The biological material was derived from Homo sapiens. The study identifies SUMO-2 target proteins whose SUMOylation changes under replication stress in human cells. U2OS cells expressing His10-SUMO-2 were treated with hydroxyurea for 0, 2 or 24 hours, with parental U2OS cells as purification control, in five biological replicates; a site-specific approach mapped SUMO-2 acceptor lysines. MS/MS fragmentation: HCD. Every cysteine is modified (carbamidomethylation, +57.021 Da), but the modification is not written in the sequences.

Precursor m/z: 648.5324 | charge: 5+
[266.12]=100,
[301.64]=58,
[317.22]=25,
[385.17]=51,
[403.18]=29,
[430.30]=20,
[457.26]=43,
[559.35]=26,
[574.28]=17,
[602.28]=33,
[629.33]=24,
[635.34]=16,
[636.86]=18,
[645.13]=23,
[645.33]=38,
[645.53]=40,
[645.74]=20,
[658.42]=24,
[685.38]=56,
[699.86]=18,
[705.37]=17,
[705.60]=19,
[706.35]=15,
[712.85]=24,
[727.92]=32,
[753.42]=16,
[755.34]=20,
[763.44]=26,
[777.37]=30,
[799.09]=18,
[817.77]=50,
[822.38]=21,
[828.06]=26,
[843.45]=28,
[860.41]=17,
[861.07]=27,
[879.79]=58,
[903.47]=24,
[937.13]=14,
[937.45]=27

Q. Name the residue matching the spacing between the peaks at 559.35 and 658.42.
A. The gap amounts to 99.07; the matching residue is valine (V) at residue mass 99.07.

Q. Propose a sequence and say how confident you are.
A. HQHQAWGSRPPAAECATQRAPGSVVELLGK (secure)

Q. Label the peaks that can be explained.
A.
317.22 → y3
430.30 → y4
559.35 → y5
658.42 → y6
727.92 → y14^2+
763.44 → y15^2+
843.45 → y16^2+
629.33 → y18^3+
817.77 → y24^3+
879.79 → y25^3+
903.47 → y26^3+
266.12 → b2
403.18 → b3
602.28 → b5
301.64 → b5^2+
712.85 → b13^2+
777.37 → b14^2+
828.06 → b23^3+
861.07 → b24^3+
937.13 → b26^3+
385.17 → b3-H2O
645.13 → prec-NH3^5+
645.33 → prec-NH3^5+ M+1
645.53 → prec-NH3^5+ M+2

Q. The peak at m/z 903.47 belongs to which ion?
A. The peak at m/z 903.47 is the ion y26^3+, which here means the last 26 residues (AWGSRPPAAECATQRAPGSVVELLGK), charge 3+.

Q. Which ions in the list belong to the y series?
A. y3, y4, y5, y6, y14, y15, y16, y18, y24, y25 and y26.